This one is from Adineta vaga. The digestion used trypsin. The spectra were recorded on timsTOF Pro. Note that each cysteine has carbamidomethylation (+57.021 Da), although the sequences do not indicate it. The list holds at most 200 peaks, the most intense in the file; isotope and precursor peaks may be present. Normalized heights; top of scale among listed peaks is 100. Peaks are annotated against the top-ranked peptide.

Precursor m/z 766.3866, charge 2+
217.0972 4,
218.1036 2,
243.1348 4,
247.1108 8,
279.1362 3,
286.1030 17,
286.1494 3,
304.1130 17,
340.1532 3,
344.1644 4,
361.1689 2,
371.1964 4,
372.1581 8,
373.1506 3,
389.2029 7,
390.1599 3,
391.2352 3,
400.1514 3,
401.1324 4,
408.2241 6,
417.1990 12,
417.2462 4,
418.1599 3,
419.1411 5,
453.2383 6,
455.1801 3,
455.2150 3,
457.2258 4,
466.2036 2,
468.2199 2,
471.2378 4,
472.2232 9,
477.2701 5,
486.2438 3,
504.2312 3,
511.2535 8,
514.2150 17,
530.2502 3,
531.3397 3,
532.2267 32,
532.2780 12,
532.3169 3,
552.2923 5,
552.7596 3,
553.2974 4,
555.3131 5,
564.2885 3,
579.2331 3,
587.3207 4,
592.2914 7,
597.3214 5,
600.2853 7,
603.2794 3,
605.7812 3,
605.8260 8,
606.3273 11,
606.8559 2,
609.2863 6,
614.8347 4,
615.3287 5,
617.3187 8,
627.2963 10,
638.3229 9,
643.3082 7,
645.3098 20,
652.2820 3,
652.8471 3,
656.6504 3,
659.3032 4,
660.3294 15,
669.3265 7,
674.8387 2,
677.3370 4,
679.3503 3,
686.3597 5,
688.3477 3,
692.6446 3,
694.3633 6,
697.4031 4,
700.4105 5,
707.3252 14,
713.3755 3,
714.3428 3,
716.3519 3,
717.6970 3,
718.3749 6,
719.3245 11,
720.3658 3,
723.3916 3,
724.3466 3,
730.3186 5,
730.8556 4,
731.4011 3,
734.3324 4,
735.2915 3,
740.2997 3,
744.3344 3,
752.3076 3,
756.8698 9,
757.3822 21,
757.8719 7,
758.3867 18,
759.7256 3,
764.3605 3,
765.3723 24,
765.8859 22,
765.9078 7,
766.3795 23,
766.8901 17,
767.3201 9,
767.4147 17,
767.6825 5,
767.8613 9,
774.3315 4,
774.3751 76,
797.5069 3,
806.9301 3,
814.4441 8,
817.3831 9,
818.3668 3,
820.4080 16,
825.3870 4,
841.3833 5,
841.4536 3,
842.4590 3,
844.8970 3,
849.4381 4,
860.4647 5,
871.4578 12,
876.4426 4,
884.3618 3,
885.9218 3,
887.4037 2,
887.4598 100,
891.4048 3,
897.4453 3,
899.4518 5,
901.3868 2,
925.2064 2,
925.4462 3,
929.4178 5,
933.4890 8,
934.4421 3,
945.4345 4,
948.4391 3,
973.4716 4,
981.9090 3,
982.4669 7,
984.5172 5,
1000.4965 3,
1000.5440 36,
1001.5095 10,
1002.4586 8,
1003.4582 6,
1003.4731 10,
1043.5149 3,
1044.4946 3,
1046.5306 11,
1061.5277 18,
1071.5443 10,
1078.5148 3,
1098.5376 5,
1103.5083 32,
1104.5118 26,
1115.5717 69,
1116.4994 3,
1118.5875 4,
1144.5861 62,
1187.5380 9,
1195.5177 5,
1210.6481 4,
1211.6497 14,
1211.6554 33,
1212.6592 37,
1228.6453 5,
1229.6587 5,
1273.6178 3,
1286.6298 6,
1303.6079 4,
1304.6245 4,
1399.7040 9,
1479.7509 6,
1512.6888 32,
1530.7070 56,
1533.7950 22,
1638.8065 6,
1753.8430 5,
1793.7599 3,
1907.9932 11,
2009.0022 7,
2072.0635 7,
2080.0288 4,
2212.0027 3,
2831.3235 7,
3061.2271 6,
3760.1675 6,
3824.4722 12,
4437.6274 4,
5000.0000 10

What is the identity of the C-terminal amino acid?
Arginine, written R.

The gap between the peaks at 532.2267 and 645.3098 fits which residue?
The peaks are 113.0831 apart, matching leucine or isoleucine (L/I) with residue mass 113.0841.

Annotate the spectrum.
887.4598 y7+, 774.3751 y6+, 1115.5717 y9+, 1000.5440 y8+, 532.2267 b5+, 766.3795 p++, 757.3822 p-H2O++, 645.3098 b6+, 304.1130 b3+, 286.1030 b3-H2O+, 514.2150 b5-H2O+, 660.3294 y5+, 532.2780 y4+, 417.1990 b4+, 606.3273 y10-H2O++ isotope, 627.2963 b6-H2O+, 605.8260 y10-H2O++, 617.3187 a6+, 643.3082 y5-NH3+, 389.2029 a4+, 1228.6453 y10+, 1229.6587 y10+ isotope, 1098.5376 y9-NH3+, 243.1348 int(EI), 614.8347 y10++, 417.2462 y3+, 1210.6481 y10-H2O+, 504.2312 a5+, 286.1494 y2-H2O+, 1000.4965 b9+, 679.3503 y11++

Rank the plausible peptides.
SSEIDILNQDLER 0.99

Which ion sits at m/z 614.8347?
At m/z 614.8347 the ion is y10++, which denotes the last 10 residues (IDILNQDLER), charge 2+.

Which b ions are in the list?
b3, b4, b5, b6 and b9.